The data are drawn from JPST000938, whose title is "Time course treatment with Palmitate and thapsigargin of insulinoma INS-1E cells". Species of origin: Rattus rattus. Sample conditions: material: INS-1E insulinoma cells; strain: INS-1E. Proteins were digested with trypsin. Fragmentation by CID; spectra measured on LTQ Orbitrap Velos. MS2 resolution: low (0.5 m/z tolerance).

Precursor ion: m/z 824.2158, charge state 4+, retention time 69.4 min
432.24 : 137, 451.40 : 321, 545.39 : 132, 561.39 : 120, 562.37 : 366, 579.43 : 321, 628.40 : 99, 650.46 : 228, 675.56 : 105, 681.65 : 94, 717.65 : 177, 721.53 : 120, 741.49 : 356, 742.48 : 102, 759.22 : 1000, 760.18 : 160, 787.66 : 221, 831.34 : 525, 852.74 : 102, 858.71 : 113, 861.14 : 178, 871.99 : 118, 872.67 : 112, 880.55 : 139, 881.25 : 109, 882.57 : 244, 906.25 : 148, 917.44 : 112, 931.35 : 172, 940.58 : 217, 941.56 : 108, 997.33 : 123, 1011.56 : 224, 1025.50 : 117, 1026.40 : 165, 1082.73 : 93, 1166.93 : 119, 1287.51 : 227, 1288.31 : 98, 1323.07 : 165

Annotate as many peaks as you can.
451.40 is y1 +K(itraq8), 579.43 is y2 +Q, 650.46 is y3 +A, 721.53 is y4 +A, 681.65 is y9++, 787.66 is y11++ +PD, 831.34 is y12++ +S, 880.55 is y13++ +V, 931.35 is y14++ +T, 917.44 is y19+++, 432.24 is b3 +(ac)-M(ox)EL, 545.39 is b4 +I, 872.67 is b7 +TIL, 717.65 is b9++ +EK(itraq8), 861.14 is b12++ +TVS, 1287.51 is b19++, 858.71 is b19+++, 1323.07 is b20++ +A, 561.39 is y2-H2O, 562.37 is y2-NH3, 628.40 is b5-H2O, 741.49 is b6-H2O, 742.48 is b6-H2O M+1

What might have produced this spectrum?
  (ac)-M(ox)ELITILEK(itraq8)TVSPDRLELEAAQK(itraq8) - 0.99

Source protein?
Importin subunit beta-1 (Kpnb1, P52296, Rattus norvegicus), residues 1 to 23.

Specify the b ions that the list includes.
b3, b4, b7, b9, b12, b19 and b20.

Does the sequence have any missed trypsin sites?
Yes, 2: after K9 and R15.